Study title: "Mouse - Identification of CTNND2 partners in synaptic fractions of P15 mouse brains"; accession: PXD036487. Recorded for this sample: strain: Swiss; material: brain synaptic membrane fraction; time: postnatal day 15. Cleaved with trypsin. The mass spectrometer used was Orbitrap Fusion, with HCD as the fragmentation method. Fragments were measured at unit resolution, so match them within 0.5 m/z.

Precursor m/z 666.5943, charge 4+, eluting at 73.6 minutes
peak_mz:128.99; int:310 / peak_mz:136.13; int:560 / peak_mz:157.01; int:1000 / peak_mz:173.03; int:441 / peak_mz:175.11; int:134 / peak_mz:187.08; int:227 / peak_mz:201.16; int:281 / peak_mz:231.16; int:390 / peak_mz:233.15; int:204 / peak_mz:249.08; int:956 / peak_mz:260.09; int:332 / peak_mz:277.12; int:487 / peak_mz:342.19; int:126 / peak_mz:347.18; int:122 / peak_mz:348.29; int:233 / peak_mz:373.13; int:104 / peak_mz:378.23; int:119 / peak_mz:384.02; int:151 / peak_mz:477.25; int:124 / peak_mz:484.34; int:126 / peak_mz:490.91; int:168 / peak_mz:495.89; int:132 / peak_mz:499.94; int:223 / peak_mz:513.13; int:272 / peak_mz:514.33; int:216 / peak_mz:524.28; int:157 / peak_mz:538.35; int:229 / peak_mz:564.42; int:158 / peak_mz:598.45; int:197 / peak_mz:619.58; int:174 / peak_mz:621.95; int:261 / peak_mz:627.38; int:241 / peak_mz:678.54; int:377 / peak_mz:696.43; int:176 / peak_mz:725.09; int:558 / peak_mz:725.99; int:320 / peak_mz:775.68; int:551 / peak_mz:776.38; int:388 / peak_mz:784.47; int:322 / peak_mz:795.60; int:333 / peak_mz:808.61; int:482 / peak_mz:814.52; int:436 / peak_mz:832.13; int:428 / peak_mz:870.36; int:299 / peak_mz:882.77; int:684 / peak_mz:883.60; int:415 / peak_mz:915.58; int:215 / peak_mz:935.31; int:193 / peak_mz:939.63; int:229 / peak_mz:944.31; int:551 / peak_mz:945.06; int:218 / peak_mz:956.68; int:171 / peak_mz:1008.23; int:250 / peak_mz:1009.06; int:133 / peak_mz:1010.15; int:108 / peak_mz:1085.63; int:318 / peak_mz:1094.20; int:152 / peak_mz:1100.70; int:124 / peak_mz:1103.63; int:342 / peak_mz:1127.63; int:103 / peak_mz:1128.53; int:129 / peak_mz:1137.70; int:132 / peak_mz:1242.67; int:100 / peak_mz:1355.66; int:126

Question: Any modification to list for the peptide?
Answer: None.

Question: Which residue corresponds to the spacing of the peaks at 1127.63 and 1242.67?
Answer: Here the gap is 115.04, a match for aspartate (D) with its residue mass of 115.03.

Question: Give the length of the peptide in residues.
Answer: It contains 25 residues.

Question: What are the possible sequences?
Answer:
1. YILSGDGAGTLFIIDEKTGDIHATR, 0.99

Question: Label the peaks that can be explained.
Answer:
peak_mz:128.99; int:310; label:? / peak_mz:136.13; int:560; label:imm(Y) / peak_mz:157.01; int:1000; label:y1-18 / peak_mz:173.03; int:441; label:? / peak_mz:175.11; int:134; label:y1 / peak_mz:187.08; int:227; label:? / peak_mz:201.16; int:281; label:? / peak_mz:231.16; int:390; label:? / peak_mz:233.15; int:204; label:? / peak_mz:249.08; int:956; label:a2 / peak_mz:260.09; int:332; label:? / peak_mz:277.12; int:487; label:b2 / peak_mz:342.19; int:126; label:? / peak_mz:347.18; int:122; label:y3 / peak_mz:348.29; int:233; label:? / peak_mz:373.13; int:104; label:? / peak_mz:378.23; int:119; label:? / peak_mz:384.02; int:151; label:? / peak_mz:477.25; int:124; label:b4 / peak_mz:484.34; int:126; label:y4 / peak_mz:490.91; int:168; label:? / peak_mz:495.89; int:132; label:? / peak_mz:499.94; int:223; label:y9(2+) / peak_mz:513.13; int:272; label:? / peak_mz:514.33; int:216; label:? / peak_mz:524.28; int:157; label:? / peak_mz:538.35; int:229; label:? / peak_mz:564.42; int:158; label:y10(2+) / peak_mz:598.45; int:197; label:b12(2+) / peak_mz:619.58; int:174; label:? / peak_mz:621.95; int:261; label:y11(2+) / peak_mz:627.38; int:241; label:? / peak_mz:678.54; int:377; label:y12(2+) / peak_mz:696.43; int:176; label:? / peak_mz:725.09; int:558; label:? / peak_mz:725.99; int:320; label:? / peak_mz:775.68; int:551; label:? / peak_mz:776.38; int:388; label:? / peak_mz:784.47; int:322; label:? / peak_mz:795.60; int:333; label:? / peak_mz:808.61; int:482; label:y14(2+) / peak_mz:814.52; int:436; label:? / peak_mz:832.13; int:428; label:? / peak_mz:870.36; int:299; label:y8 / peak_mz:882.77; int:684; label:? / peak_mz:883.60; int:415; label:? / peak_mz:915.58; int:215; label:y16(2+) / peak_mz:935.31; int:193; label:? / peak_mz:939.63; int:229; label:? / peak_mz:944.31; int:551; label:y17(2+) / peak_mz:945.06; int:218; label:? / peak_mz:956.68; int:171; label:? / peak_mz:1008.23; int:250; label:y19(2+) / peak_mz:1009.06; int:133; label:? / peak_mz:1010.15; int:108; label:? / peak_mz:1085.63; int:318; label:? / peak_mz:1094.20; int:152; label:y21(2+) / peak_mz:1100.70; int:124; label:? / peak_mz:1103.63; int:342; label:? / peak_mz:1127.63; int:103; label:y10 / peak_mz:1128.53; int:129; label:y22-18(2+) / peak_mz:1137.70; int:132; label:y22(2+) / peak_mz:1242.67; int:100; label:y11 / peak_mz:1355.66; int:126; label:y12

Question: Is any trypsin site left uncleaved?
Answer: The chain stayed uncut after K17, which makes 1.

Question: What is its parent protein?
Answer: Cadherin-10 (Cdh10, P70408), residues 91 to 115.